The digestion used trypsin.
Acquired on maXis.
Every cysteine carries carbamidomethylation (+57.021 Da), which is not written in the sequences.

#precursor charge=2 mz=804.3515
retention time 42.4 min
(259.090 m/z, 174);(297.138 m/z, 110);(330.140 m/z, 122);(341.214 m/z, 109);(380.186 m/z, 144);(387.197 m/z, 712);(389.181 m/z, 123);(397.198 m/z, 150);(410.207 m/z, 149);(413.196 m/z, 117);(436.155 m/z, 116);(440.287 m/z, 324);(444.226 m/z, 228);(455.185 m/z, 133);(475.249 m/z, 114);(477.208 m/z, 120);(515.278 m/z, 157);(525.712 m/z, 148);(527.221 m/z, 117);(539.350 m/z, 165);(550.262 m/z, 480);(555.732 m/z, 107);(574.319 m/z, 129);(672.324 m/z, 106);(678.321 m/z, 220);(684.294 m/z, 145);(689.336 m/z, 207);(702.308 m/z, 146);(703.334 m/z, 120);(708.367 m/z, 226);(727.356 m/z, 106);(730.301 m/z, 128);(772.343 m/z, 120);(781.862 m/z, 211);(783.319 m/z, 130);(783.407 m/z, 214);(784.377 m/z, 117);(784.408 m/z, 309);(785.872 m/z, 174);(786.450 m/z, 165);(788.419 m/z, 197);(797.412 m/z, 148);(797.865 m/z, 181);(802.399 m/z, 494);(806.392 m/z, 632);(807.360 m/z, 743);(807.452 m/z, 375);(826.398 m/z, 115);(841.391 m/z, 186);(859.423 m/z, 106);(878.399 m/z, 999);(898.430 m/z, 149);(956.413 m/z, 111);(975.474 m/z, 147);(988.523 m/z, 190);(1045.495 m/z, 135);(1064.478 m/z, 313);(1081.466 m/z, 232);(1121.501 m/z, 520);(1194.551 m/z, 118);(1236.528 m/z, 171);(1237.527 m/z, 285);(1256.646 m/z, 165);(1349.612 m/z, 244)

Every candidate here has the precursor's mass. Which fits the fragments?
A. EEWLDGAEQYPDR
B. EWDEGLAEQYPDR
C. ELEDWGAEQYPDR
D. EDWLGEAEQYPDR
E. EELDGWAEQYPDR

E, which is EELDGWAEQYPDR.

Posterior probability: 0.99
Interpreted peaks: 387.197 [y3]; 550.262 [y4]; 678.321 [y5]; 807.360 [y6]; 878.399 [y7]; 1064.478 [y8]; 1121.501 [y9]; 1236.528 [y10]; 1349.612 [y11]; 259.090 [b2]; 730.301 [b6]; 702.308 [a6]; 389.181 [internal QYP]